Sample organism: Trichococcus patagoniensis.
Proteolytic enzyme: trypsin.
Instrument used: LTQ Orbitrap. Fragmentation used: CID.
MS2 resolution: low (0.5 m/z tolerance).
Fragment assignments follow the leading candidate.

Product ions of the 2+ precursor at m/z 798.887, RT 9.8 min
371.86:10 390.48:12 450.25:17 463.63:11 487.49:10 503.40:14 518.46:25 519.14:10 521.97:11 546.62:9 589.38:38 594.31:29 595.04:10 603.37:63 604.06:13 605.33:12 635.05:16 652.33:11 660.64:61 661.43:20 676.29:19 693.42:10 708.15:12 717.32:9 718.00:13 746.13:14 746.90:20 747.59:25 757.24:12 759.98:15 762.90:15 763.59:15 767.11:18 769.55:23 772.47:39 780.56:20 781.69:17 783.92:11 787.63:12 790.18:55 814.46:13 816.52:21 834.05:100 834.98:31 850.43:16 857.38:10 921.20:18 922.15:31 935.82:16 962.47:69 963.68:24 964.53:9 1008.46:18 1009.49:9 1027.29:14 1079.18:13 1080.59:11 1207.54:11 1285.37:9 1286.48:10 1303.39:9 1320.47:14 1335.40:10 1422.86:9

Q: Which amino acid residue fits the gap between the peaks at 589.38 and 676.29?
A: The residue mass of serine (S) is 87.03, which matches the gap of 86.91.

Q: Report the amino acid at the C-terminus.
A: Arginine, written R.

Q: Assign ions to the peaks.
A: 518.46: y4, 589.38: y5, 603.37: y11(2+), 660.64: y12(2+), 676.29: y6, 717.32: y13(2+), 747.59: y7, 763.59: b6, 790.18: prec-H2O(2+), 834.05: y8, 834.98: y8 isotope, 850.43: b7, 962.47: y9, 1008.46: b9, 1009.49: b9 isotope, 1207.54: b11, 1320.47: y12

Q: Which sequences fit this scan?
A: YLDNEKSASAQQSR
Est. probability: 0.99

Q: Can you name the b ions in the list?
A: b6, b7, b9 and b11.

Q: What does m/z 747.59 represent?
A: The peak at m/z 747.59 belongs to y7, i.e. the last 7 residues (ASAQQSR), charge 1+.

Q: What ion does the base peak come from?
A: At m/z 834.05: y8, corresponding to the last 8 residues (SASAQQSR), charge 1+.